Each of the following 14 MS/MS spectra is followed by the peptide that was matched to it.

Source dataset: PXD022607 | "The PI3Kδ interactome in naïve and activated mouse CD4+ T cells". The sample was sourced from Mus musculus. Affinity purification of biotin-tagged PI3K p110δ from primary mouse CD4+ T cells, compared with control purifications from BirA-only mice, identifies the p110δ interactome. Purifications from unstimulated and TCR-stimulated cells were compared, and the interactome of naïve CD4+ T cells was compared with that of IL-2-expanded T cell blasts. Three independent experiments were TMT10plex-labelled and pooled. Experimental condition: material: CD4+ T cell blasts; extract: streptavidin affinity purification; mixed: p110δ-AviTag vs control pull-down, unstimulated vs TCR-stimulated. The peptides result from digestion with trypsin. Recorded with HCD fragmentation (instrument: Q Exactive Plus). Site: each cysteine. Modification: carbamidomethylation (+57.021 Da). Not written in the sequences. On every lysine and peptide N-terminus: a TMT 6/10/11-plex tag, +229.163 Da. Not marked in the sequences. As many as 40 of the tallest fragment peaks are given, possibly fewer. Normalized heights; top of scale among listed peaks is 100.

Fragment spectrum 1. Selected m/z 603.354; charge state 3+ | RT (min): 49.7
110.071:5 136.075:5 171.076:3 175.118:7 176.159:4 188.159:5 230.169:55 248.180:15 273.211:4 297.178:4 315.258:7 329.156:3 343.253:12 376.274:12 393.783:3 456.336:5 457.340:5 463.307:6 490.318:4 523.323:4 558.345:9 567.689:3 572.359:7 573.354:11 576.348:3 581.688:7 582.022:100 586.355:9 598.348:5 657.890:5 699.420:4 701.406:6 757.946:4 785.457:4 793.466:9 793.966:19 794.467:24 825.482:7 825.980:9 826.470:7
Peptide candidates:
1. LLNEKDM(ox)NK, 90%
Backbone bonds with an ion: 6 of 8
Source protein: Wings apart-like protein homolog (Wapl, Q65Z40)
Residues: 768-776
Peak labels: 376.274: y1; 490.318: y2; 343.253: b1; 456.336: b2; 699.420: b4; 586.355: b6^2+; 573.354: y3-64; 315.258: a1; 582.022: prec-64^3+; 230.169: intact tag

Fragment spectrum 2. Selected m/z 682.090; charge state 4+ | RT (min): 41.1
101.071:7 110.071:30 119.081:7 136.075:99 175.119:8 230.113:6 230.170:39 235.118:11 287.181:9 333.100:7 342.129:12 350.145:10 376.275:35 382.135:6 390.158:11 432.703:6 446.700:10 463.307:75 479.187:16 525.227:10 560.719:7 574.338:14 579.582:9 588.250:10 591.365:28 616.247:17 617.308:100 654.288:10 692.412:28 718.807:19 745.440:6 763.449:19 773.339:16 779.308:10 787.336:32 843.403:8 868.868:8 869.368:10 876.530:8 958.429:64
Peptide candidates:
1. SQGDPEDPHDEHYLLATQSK, 99%
Backbone bonds with an ion: 13 of 19
Source protein: Actin-related protein 8 (Actr8, Q8R2S9)
Residues: 412-431
Peak labels: 376.275: y1; 463.307: y2; 591.365: y3; 692.412: y4; 763.449: y5; 876.530: y6; 617.308: b4; 843.403: b6; 958.429: b7; 654.288: b10^2+; 718.807: b11^2+; 787.336: b12^2+; 525.227: b12^3+; 868.868: b13^2+; 579.582: b13^3+; 574.338: y3-17; 287.181: y3-18^2+; 745.440: y5-18; 230.113: int TQ; 235.118: int PH; 342.129: int DPE; 350.145: int DPH; 382.135: int HDE; 479.187: int EDPH; 616.247: int PHDEH; 779.308: int PHDEHY; 101.071: imm. Q; 110.071: imm. H; 136.075: imm. Y; 230.170: intact tag; 869.368: b13^2+ M+1

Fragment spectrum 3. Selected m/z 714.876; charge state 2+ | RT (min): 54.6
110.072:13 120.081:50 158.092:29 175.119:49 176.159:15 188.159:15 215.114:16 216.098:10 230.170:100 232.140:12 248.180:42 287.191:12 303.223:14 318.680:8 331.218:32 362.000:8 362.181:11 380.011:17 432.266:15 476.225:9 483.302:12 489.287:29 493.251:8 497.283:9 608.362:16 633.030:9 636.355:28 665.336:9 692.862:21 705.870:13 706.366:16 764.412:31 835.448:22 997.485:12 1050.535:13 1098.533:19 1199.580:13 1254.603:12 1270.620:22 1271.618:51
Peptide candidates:
1. TTGFQATNFGR, 99%
Backbone bonds with an ion: 10 of 10
Source protein: Deoxyhypusine synthase (Dhps, Q3TXU5)
Residues: 51-61
Peak labels: 175.119: y1; 232.140: y2; 493.251: y4; 665.336: y6; 997.485: y9; 1098.533: y10; 331.218: b1; 432.266: b2; 489.287: b3; 636.355: b4; 764.412: b5; 835.448: b6; 1050.535: b8; 158.092: y1-17; 215.114: y2-17; 362.181: y3-17; 476.225: y4-17; 303.223: a1; 608.362: a4; 705.870: prec-18^2+; 706.366: prec-17^2+; 216.098: int TN; 120.081: imm. F; 230.170: intact tag

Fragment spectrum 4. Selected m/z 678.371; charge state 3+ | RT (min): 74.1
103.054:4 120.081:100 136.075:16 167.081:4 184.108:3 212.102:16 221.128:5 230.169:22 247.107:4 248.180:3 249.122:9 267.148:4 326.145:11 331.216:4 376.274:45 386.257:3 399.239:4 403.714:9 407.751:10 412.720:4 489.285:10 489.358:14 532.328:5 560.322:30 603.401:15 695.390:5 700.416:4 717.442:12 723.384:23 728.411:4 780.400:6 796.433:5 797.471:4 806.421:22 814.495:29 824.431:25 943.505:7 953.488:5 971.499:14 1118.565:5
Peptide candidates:
1. TGTAYTFFTPNNIK, 99%
Backbone bonds with an ion: 12 of 13
Source protein: Probable ATP-dependent RNA helicase DDX5 (Ddx5, Q61656)
Residues: 438-451
Peak labels: 376.274: y1; 489.358: y2; 603.401: y3; 717.442: y4; 814.495: y5; 407.751: y5^2+; 331.216: b1; 489.285: b3; 560.322: b4; 723.384: b5; 824.431: b6; 971.499: b7; 1118.565: b8; 700.416: y4-17; 797.471: y5-17; 399.239: y5-17^2+; 806.421: b6-18; 953.488: b7-18; 532.328: a4; 695.390: a5; 796.433: a6; 943.505: a7; 184.108: int PN-28; 212.102: int PN; 221.128: int TF-28; 249.122: int TF; 326.145: int PNN; 120.081: imm. F; 136.075: imm. Y; 230.169: intact tag

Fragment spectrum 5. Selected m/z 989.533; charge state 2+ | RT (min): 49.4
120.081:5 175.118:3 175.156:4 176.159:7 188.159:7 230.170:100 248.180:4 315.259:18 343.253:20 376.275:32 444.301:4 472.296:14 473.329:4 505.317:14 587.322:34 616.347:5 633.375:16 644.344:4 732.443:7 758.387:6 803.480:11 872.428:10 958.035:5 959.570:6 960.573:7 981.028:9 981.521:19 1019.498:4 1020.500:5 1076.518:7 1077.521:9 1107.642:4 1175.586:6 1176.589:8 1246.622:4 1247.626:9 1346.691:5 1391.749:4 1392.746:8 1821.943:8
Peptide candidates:
1. IEDGNNFGVAVQEK, 99%
Backbone bonds with an ion: 13 of 13
Source protein: Proteasome activator complex subunit 1 (Psme1, P97371)
Residues: 142-155
Peak labels: 376.275: y1; 505.317: y2; 633.375: y3; 732.443: y4; 803.480: y5; 959.570: y7; 1391.749: y11; 343.253: b1; 472.296: b2; 587.322: b3; 644.344: b4; 758.387: b5; 872.428: b6; 1019.498: b7; 1076.518: b8; 1175.586: b9; 1246.622: b10; 616.347: y3-17; 315.259: a1; 444.301: a2; 981.028: prec-17^2+; 120.081: imm. F; 230.170: intact tag; 960.573: y7 M+1; 1020.500: b7 M+1; 1077.521: b8 M+1; 1176.589: b9 M+1

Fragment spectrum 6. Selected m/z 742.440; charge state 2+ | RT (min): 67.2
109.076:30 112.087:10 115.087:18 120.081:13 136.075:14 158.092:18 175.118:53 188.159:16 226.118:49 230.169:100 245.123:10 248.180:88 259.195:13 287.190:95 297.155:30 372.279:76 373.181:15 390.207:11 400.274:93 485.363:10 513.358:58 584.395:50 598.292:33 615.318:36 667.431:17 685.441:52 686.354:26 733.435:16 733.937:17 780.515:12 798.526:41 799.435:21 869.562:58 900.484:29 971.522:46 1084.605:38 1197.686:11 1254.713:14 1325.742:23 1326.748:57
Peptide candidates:
1. GILATLAPQAGSR, 99%
Backbone bonds with an ion: 9 of 12
Source protein: Telomerase-binding protein EST1A (Smg6, P61406)
Residues: 17-29
Peak labels: 175.118: y1; 390.207: y4; 615.318: y6; 686.354: y7; 799.435: y8; 900.484: y9; 971.522: y10; 1084.605: y11; 1197.686: y12; 287.190: b1; 400.274: b2; 513.358: b3; 584.395: b4; 685.441: b5; 798.526: b6; 869.562: b7; 158.092: y1-17; 245.123: y2-17; 373.181: y4-17; 598.292: y6-17; 667.431: b5-18; 780.515: b6-18; 259.195: a1; 372.279: a2; 485.363: a3; 733.435: prec-18^2+; 226.118: int PQ; 297.155: int APQ; 112.087: imm. R-17; 230.169: intact tag; 733.937: prec-18^2+ M+1

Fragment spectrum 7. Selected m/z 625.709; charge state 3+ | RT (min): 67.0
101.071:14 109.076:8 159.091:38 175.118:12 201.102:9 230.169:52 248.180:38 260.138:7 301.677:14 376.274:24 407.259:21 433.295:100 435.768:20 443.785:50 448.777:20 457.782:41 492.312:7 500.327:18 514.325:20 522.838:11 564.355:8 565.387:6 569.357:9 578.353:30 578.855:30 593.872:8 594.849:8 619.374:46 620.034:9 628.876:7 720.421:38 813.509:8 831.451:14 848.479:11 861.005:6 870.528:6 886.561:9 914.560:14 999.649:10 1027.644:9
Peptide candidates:
1. RVTLNTLQTWGK, 99%
Backbone bonds with an ion: 7 of 11
Source protein: Chromatin assembly factor 1 subunit B (Chaf1b, Q9D0N7)
Residues: 490-501
Peak labels: 376.274: y1; 433.295: y2; 619.374: y3; 720.421: y4; 848.479: y5; 813.509: b5; 407.259: b5^2+; 914.560: b6; 457.782: b6^2+; 1027.644: b7; 514.325: b7^2+; 578.353: b8^2+; 628.876: b9^2+; 301.677: y3-17^2+; 831.451: y5-17; 569.357: b3-17; 448.777: b6-18^2+; 886.561: a6; 999.649: a7; 620.034: prec-17^3+; 101.071: imm. Q; 159.091: imm. W; 230.169: intact tag; 578.855: b8^2+ M+1

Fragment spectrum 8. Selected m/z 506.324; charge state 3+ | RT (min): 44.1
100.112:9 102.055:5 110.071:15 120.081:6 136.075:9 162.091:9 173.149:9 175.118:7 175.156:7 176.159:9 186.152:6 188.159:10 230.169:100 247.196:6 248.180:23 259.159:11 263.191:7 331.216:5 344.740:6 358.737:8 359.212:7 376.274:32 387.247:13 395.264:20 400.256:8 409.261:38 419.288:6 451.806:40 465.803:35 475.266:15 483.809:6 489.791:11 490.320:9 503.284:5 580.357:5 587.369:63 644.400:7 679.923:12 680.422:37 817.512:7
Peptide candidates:
1. EKTIPNK, 99%
Backbone bonds with an ion: 6 of 6
Source protein: Structural maintenance of chromosomes flexible hinge domain-containing protein 1 (Smchd1, Q6P5D8)
Residues: 1451-1457
Peak labels: 376.274: y1; 490.320: y2; 587.369: y3; 359.212: b1; 358.737: b2^2+; 817.512: b3; 409.261: b3^2+; 465.803: b4^2+; 400.256: b3-18^2+; 331.216: a1; 102.055: imm. E; 230.169: intact tag

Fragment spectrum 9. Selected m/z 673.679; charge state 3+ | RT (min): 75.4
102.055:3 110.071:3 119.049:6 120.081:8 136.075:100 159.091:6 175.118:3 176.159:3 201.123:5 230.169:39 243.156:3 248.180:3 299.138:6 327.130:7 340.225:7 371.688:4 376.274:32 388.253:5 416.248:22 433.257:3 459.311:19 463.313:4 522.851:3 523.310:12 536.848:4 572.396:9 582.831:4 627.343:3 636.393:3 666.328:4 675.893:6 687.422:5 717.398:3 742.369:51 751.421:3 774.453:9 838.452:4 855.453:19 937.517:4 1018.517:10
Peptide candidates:
1. WPNDIYYSDLM(ox)K, 99%
Backbone bonds with an ion: 10 of 11
Source protein: Biotin--protein ligase (Hlcs, Q920N2)
Residues: 564-575
Peak labels: 376.274: y1; 523.310: y2; 636.393: y3; 751.421: y4; 838.452: y5; 416.248: b1; 627.343: b3; 742.369: b4; 855.453: b5; 1018.517: b6; 459.311: y2-64; 572.396: y3-64; 687.422: y4-64; 774.453: y5-64; 937.517: y6-64; 388.253: a1; 327.130: int PND; 136.075: imm. Y; 159.091: imm. W; 230.169: intact tag

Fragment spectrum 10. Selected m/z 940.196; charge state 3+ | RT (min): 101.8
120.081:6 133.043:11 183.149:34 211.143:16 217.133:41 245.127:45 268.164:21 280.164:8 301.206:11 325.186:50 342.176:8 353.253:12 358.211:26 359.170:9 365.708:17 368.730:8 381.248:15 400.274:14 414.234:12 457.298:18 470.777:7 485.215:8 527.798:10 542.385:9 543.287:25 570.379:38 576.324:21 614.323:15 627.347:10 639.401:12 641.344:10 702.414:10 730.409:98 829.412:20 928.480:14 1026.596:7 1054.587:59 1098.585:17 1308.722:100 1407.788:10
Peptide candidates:
1. AVGICPLNPFLVPLGLVSQAPSPSR, 99%
Backbone bonds with an ion: 13 of 24
Source protein: snRNA-activating protein complex subunit 2 (Snapc2, Q91XA5)
Residues: 335-359
Peak labels: 543.287: y5; 614.323: y6; 829.412: y8; 928.480: y9; 1098.585: y11; 1308.722: y13; 1407.788: y14; 301.206: b1; 400.274: b2; 457.298: b3; 570.379: b4; 730.409: b5; 1054.587: b8; 342.176: y3-17; 542.385: a4; 702.414: a5; 1026.596: a8; 183.149: int PL-28; 211.143: int PL; 217.133: int PF-28; 245.127: int PF; 268.164: int PLG; 325.186: int PLN; 358.211: int PFL; 359.170: int NPF; 381.248: int PLGL; 485.215: int CPLN; 120.081: imm. F; 133.043: imm. C(cam)

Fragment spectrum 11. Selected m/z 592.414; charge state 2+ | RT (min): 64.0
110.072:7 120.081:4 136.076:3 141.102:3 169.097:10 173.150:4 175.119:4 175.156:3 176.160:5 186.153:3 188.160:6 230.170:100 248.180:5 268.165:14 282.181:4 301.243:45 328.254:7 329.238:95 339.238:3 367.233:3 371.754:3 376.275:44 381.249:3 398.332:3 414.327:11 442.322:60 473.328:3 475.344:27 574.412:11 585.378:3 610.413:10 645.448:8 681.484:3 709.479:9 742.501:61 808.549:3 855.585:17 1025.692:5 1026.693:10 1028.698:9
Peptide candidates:
1. VLPAVVK, 99%
Backbone bonds with an ion: 6 of 6
Source protein: HAUS augmin-like complex subunit 3 (Haus3, Q8QZX2)
Residues: 335-341
Peak labels: 376.275: y1; 475.344: y2; 574.412: y3; 645.448: y4; 742.501: y5; 371.754: y5^2+; 855.585: y6; 329.238: b1; 442.322: b2; 610.413: b4; 709.479: b5; 808.549: b6; 301.243: a1; 414.327: a2; 681.484: a5; 141.102: int PA-28; 169.097: int PA; 268.165: int PAV; 282.181: int LPA; 367.233: int PAVV; 381.249: int LPAV; 230.170: intact tag

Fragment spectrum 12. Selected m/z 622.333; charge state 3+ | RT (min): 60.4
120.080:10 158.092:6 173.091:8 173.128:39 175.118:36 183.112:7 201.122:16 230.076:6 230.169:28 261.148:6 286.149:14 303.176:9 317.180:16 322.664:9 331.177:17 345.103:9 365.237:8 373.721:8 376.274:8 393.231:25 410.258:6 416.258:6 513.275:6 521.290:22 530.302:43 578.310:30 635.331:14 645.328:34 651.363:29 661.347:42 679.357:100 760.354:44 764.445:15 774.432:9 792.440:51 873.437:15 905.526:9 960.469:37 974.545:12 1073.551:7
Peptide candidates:
1. YQGTILSIDDNLQR, 99%
Backbone bonds with an ion: 13 of 13
Source protein: Desmoglein-1 (DSG1, Q02413)
Residues: 460-473
Peak labels: 175.118: y1; 303.176: y2; 416.258: y3; 530.302: y4; 645.328: y5; 760.354: y6; 873.437: y7; 960.469: y8; 1073.551: y9; 393.231: b1; 521.290: b2; 578.310: b3; 679.357: b4; 792.440: b5; 905.526: b6; 158.092: y1-17; 286.149: y2-17; 513.275: y4-17; 661.347: b4-18; 774.432: b5-18; 974.545: b7-18; 365.237: a1; 651.363: a4; 764.445: a5; 173.128: int LS-28; 183.112: int LS-18; 201.122: int LS; 230.076: int DN; 345.103: int DDN; 230.169: intact tag

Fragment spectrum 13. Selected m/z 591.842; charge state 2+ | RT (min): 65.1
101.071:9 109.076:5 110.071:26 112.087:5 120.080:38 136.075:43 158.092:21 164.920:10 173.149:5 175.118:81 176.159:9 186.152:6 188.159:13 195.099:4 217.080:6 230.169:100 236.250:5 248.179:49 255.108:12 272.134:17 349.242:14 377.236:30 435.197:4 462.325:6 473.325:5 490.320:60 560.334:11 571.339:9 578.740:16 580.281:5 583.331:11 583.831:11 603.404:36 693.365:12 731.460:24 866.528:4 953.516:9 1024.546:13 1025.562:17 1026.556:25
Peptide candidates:
1. FLIQYNR, 99%
Backbone bonds with an ion: 5 of 6
Source protein: Ribonuclease P/MRP protein subunit POP5 (Pop5, Q9DB28)
Residues: 113-119
Peak labels: 175.118: y1; 580.281: y4; 693.365: y5; 377.236: b1; 490.320: b2; 603.404: b3; 731.460: b4; 158.092: y1-17; 272.134: y2-17; 435.197: y3-17; 349.242: a1; 462.325: a2; 583.331: prec-17^2+; 101.071: imm. Q; 112.087: imm. R-17; 120.080: imm. F; 136.075: imm. Y; 230.169: intact tag; 583.831: prec-17^2+ M+1

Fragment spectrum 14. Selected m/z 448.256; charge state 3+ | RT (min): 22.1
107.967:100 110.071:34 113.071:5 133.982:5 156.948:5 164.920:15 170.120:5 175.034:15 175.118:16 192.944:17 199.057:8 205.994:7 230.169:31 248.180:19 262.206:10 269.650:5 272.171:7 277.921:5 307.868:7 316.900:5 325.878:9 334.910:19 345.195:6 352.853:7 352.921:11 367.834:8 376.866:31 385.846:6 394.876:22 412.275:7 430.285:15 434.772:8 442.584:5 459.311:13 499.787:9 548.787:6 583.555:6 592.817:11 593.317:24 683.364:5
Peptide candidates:
1. DKGHSQGR, 90%
Backbone bonds with an ion: 2 of 7
Source protein: BRCA1-A complex subunit RAP80 (Uimc1, Q5U5Q9)
Residues: 627-634
Peak labels: 175.118: y1; 499.787: y7^2+; 345.195: b1; 442.584: prec-17^3+; 110.071: imm. H; 230.169: intact tag